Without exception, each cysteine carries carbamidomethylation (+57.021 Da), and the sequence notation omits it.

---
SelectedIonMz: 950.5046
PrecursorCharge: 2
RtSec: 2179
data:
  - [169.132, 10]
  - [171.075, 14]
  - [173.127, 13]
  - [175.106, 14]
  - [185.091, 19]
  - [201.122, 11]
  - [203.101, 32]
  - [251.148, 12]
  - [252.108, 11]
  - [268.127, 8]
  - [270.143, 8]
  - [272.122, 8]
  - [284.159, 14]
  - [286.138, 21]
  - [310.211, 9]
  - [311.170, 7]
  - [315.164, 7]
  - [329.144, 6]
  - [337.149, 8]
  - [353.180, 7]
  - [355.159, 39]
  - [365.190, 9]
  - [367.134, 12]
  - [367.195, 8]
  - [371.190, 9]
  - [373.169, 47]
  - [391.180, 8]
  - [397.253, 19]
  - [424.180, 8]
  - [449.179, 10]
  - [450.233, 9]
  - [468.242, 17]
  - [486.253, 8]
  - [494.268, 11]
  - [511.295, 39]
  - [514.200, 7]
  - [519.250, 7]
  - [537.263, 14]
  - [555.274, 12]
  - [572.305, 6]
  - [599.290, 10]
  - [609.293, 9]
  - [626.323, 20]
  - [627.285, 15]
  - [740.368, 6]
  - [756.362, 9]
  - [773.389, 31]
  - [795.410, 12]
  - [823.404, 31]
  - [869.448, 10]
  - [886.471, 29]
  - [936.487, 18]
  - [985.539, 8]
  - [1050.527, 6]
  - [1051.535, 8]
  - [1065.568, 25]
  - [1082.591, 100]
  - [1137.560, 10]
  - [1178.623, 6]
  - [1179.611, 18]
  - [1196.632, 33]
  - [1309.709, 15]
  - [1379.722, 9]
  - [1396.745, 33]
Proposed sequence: TTTSISLNPVLFDNHLK
Conf.: almost certain, 99%
Elemental formula: C85H138N22O27; Theoretical neutral mass: 1899.0102 Da; Precursor mass error: -8.2 ppm; Explained intensity: 67%; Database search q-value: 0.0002; Protein match: SusC-like TonB-dependent receptor (Fjoh_1405, A5FK31); Position in protein: 339-355; Neutral mass: 1898.995 Da; Stretches of unproven order: T3-S4, H15-K17
Fragment matches: 173.127 [internal-SI-CO], 175.106 [a2], 185.091 [b2-H2O], 201.122 [internal-SI], 203.101 [b2], 251.148 [internal-HL], 252.108 [internal-NH], 286.138 [b3-H2O], 310.211 [internal-PVL], 311.170 [internal-NPV], 315.164 [internal-SLN], 365.190 [internal-NHL], 367.134 [internal-DNH], 373.169 [b4-H2O], 391.180 [b4], 397.253 [y3], 486.253 [b5-H2O], 494.268 [y4-NH3], 511.295 [y4], 514.200 [internal-FDNH], 572.305 [internal-PVLFD], 609.293 [y5-NH3], 626.323 [y5], 756.362 [y6-NH3], 773.389 [y6], 869.448 [y7-NH3], 886.471 [y7], 985.539 [y8], 1065.568 [y9-NH3], 1082.591 [y9], 1178.623 [y10-H2O], 1179.611 [y10-NH3], 1196.632 [y10], 1309.709 [y11], 1379.722 [y12-NH3], 1396.745 [y12]

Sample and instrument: Sample source (organism): Flavobacterium johnsoniae UW101. Digested with trypsin. Data were collected on Orbitrap Fusion Lumos.